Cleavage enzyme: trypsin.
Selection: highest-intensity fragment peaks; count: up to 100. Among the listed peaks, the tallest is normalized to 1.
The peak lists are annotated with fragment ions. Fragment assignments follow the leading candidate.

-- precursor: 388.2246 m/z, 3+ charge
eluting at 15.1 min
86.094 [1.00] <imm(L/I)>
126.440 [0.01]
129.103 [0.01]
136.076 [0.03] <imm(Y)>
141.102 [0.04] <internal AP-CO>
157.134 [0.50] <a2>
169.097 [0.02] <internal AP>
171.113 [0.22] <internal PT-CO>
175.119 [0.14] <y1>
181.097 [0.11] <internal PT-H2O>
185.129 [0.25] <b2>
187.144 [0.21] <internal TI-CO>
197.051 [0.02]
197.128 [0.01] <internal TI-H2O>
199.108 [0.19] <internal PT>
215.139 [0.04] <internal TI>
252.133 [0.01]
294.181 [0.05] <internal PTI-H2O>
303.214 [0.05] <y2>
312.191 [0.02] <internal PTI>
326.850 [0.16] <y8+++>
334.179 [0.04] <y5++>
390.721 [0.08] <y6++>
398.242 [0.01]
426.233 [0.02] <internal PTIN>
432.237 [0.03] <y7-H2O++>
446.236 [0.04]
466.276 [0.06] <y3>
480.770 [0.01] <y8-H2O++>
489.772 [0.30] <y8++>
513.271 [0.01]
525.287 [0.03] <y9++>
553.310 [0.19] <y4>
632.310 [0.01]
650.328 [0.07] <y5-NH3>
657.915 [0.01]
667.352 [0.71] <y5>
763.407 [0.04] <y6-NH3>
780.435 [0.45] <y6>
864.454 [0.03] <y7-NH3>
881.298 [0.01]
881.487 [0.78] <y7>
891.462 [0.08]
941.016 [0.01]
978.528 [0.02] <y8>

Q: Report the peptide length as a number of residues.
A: The peptide has 10 residues.

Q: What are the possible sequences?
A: IAPTINSYKR
Conf.: 99%
Could also be: -